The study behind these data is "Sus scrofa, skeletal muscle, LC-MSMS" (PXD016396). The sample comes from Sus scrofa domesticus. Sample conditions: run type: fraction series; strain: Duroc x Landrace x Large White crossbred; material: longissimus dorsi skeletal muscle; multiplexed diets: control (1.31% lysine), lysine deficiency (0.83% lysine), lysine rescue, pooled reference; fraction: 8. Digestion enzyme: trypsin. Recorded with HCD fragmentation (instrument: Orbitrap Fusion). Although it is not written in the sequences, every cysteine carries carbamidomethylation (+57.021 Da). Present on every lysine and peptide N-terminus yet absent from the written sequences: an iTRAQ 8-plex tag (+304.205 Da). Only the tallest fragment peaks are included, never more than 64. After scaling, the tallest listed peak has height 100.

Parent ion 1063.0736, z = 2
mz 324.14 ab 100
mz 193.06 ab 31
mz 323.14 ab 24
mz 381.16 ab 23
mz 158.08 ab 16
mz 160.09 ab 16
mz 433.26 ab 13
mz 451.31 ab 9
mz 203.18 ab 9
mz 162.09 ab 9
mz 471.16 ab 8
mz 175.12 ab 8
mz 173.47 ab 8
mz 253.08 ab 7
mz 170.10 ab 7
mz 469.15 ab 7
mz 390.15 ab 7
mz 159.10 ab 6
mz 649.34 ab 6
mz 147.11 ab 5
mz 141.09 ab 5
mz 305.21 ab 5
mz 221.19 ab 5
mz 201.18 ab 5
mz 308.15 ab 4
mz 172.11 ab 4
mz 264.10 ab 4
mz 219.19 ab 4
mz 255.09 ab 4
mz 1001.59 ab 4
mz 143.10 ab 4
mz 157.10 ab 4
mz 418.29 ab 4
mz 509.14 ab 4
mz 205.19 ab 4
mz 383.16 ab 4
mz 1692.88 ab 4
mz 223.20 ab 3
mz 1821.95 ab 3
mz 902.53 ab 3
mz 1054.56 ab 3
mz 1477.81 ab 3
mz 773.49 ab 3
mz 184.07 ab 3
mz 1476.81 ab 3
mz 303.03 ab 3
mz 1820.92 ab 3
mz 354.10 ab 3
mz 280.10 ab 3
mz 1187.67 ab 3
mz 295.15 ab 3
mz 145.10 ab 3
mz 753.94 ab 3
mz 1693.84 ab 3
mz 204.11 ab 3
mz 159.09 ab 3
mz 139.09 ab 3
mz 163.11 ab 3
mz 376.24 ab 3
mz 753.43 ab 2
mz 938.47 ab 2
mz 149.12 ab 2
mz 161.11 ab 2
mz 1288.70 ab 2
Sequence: QTDSTTWVELATTVIR
Probability correct: 90%
Chemical formula: C86[13C]7H153N24[15N]O31 | Calculated monoisotopic mass: 2124.1370 Da | Error: -2.0 ppm | Matched intensity: 13% | Backbone bonds with an ion: 8 of 15 | Residues whose order the peaks leave open: T2-D3, S4-T5, L10-I15
Labelled peaks: b_1+ = 433.26; y_1+ = 175.12; b_3+ = 649.34; y_9+ = 1001.59; y_15+ = 1692.88; y_8+ = 902.53; precursor-NH3++ = 1054.56; y_13+ isotope = 1477.81; y_7+ = 773.49; y_13+ = 1476.81; b_14-NH3+ = 1820.92; y_10+ = 1187.67; immonium W = 159.09; b_6+ = 938.47; y_11+ = 1288.70